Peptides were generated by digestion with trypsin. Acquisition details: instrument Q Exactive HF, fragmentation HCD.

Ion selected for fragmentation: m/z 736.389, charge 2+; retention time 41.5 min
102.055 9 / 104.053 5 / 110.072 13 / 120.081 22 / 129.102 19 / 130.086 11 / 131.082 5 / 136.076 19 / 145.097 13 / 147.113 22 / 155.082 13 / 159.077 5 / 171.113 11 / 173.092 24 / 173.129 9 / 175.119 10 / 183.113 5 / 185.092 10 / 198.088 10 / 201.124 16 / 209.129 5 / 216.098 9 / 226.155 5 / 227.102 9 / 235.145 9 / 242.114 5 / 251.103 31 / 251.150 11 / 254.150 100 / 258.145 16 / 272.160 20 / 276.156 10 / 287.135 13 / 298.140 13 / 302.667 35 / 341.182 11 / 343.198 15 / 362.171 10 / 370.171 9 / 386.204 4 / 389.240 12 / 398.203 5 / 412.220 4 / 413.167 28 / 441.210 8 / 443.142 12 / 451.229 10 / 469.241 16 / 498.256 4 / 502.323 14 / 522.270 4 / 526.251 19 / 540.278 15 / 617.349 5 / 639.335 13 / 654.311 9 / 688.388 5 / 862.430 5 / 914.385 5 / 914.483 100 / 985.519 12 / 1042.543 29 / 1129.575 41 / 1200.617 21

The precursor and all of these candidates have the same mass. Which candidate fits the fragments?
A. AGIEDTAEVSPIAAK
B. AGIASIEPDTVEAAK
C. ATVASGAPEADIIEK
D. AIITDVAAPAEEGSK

The answer is C. Number of matched b and y ions: 1 for A, 1 for B, 14 for C and 1 for D.

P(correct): 99%
Ions assigned: y8+ (914.483) | b3-H2O+ (254.150) | y11+ (1129.575) | y10+ (1042.543) | PEAD internal (413.167) | b2+ (173.092) | y1+ (147.113) | y12+ (1200.617) | b3+ (272.160) | y1-H2O+ (129.102) | PEADI internal (526.251) | b6-H2O+ (469.241) | TV internal (201.124) | y2-H2O+ (258.145) | b7-H2O+ (540.278) | b4+ (343.198) | y4+ (502.323) | a2+ (145.097) | APE internal (298.140) | ASGA internal (287.135) | b2-H2O+ (155.082) | PEADII internal (639.335) | y3+ (389.240) | y9+ (985.519) | VA internal (171.113) | y1-NH3+ (130.086) | y2+ (276.156) | ASG-H2O internal (198.088) | PE internal (227.102) | TV-CO internal (173.129) | imm(E) (102.055) | ASG internal (216.098) | TV-H2O internal (183.113) | y5+ (617.349) | y6+ (688.388) | AS internal (159.077) | AS-CO internal (131.082) | b5-H2O+ (412.220)